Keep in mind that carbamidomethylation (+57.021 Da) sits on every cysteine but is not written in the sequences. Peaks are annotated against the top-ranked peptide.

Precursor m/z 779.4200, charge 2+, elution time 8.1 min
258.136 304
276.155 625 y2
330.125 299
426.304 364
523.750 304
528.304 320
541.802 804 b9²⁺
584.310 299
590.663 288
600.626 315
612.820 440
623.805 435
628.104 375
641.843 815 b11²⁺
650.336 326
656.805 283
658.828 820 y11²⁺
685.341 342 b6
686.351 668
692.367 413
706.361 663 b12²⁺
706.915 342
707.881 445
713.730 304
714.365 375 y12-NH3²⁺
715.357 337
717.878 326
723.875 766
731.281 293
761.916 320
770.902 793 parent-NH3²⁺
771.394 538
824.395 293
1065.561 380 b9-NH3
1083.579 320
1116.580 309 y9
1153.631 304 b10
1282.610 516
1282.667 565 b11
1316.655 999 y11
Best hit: IKAEQDRQIAEEK (confidence 0.99)
Chemical formula: C65H112N20O24
Monoisotopic mass: 1556.8158 Da
Error: +6.2 ppm
Matched intensity: 43%
Cleavages seen: 7 of 12
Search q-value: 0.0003
Protein: Caldesmon 1 (CALD1, A0AC11AMB6)
Protein positions: 273-285
Protein's organism: Ovis aries

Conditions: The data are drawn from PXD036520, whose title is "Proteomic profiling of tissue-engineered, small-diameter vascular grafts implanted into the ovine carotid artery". organism=Ovis aries. The digestion used trypsin. The mass spectrometer used for acquisition was timsTOF Pro.